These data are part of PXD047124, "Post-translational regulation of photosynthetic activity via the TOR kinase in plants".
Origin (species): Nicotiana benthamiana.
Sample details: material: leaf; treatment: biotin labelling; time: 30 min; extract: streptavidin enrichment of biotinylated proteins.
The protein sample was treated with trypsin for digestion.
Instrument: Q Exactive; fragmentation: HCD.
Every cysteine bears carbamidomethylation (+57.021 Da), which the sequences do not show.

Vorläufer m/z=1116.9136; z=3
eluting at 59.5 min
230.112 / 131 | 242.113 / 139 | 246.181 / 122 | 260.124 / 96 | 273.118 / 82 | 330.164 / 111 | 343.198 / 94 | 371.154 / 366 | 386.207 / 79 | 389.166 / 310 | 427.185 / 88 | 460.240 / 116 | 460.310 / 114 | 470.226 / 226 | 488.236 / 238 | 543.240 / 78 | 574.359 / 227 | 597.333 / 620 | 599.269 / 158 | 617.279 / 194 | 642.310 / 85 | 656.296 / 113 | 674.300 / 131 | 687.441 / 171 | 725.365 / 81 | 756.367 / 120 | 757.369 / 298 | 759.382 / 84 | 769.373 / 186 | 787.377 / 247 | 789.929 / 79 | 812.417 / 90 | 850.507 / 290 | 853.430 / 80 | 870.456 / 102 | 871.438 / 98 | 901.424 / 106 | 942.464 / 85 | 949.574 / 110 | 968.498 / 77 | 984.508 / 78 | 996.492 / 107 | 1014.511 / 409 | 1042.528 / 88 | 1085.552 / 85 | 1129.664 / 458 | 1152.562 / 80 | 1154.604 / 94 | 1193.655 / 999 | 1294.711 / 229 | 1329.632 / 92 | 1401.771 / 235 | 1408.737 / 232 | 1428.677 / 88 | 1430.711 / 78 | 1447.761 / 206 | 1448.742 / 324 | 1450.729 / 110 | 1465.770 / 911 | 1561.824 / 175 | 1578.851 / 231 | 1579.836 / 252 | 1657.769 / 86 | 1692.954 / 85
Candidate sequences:
  SATEVEGLNIAEDVTQLIGNTPM(+15.99)VYLNTIVK: confident
Formula: C146H242N36O51S
Precursor mass error: +0.6 ppm
Matched intensity: 81%
Bond coverage: 23 of 30
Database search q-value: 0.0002
Precursor neutral mass: 3347.719 Da
Peak labels:
m/z 246.181: y2
m/z 460.310: y4
m/z 574.359: y5
m/z 687.441: y6
m/z 850.507: y7
m/z 949.574: y8
m/z 1193.655: y10
m/z 597.333: y10^2
m/z 1294.711: y11
m/z 1408.737: y12
m/z 1465.770: y13
m/z 1578.851: y14
m/z 789.929: y14^2
m/z 260.124: b3
m/z 389.166: b4
m/z 488.236: b5
m/z 617.279: b6
m/z 674.300: b7
m/z 787.377: b8
m/z 901.424: b9
m/z 1014.511: b10
m/z 1085.552: b11
m/z 1329.632: b13
m/z 1428.677: b14
m/z 1657.769: b16
m/z 1129.664: y10-CH4SO
m/z 1401.771: y13-CH4SO
m/z 1447.761: y13-H2O
m/z 1448.742: y13-NH3
m/z 1561.824: y14-NH3
m/z 242.113: b3-H2O
m/z 371.154: b4-H2O
m/z 470.226: b5-H2O
m/z 599.269: b6-H2O
m/z 656.296: b7-H2O
m/z 769.373: b8-H2O
m/z 996.492: b10-H2O
m/z 460.240: a5
m/z 230.112: TQ internal
m/z 273.118: GNT internal
m/z 330.164: TEV internal
m/z 343.198: TQL internal